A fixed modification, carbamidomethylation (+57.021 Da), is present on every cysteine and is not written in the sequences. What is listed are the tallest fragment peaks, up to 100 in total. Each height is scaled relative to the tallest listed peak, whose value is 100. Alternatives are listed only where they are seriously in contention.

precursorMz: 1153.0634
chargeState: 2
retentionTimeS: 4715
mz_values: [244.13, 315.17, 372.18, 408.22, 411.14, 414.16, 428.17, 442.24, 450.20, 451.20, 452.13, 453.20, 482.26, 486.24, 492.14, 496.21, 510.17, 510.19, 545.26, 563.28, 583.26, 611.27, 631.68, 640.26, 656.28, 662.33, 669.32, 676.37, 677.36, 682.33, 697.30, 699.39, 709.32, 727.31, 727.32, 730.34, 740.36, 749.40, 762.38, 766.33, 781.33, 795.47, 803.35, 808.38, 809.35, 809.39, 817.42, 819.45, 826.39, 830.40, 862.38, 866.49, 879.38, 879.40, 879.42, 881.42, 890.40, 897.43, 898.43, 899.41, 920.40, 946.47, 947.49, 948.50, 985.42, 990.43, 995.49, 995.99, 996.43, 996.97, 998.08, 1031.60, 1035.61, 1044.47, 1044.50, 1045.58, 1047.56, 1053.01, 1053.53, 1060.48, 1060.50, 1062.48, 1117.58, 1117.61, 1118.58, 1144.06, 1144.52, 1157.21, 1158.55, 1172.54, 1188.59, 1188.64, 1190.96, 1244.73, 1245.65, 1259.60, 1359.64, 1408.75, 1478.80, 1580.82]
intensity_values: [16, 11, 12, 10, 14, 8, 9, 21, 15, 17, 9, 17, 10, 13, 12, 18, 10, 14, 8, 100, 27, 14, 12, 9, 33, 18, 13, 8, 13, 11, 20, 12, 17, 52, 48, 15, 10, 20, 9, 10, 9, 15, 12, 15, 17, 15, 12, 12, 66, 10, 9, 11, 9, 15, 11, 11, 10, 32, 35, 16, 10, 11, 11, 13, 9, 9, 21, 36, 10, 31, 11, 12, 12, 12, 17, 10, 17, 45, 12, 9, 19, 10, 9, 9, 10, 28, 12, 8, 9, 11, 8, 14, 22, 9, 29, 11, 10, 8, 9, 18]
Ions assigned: y2-H2O at 244.13 | b3 at 315.17 | y4 at 450.20 | y5 at 563.28 | b6 at 656.28 | y6 at 676.37 | b7-H2O at 709.32 | b7 at 727.32 | b8-H2O at 808.38 | b8-NH3 at 809.35 | b8 at 826.39 | b9-H2O at 879.42 | b9 at 897.43 | b9 isotope at 898.43 | y9 at 947.49 | y9 isotope at 948.50 | y20(2+) at 995.99 | y21-NH3(2+) at 1044.50 | y21(2+) at 1053.01 | b10 at 1060.50 | y11 at 1117.58 | y11 isotope at 1118.58 | parent-H2O(2+) at 1144.06 | y12 at 1188.64 | y13 at 1245.65 | b13 at 1259.60
Sequence: SINPDEAVAYGAAVQ[+0.9840]AAILMGDK
Confidence: 95%
Monoisotopic mass: 2304.1308 Da | Error: -8.0 ppm | Share of listed intensity explained: 41% | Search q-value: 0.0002 | Neutral mass: 2304.112 Da | Order taken from the database: S1-I2, P4-E6, Q15-A17, M20-K23

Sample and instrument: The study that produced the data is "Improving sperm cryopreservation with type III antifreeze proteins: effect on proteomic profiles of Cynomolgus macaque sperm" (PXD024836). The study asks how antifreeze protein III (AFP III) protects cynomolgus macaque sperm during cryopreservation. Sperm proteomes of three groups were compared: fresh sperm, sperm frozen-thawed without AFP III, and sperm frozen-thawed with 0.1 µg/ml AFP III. Recorded for this sample: organism: Macaca fascicularis; material: sperm. Digested with trypsin. Mass spectrometer used: timsTOF Pro.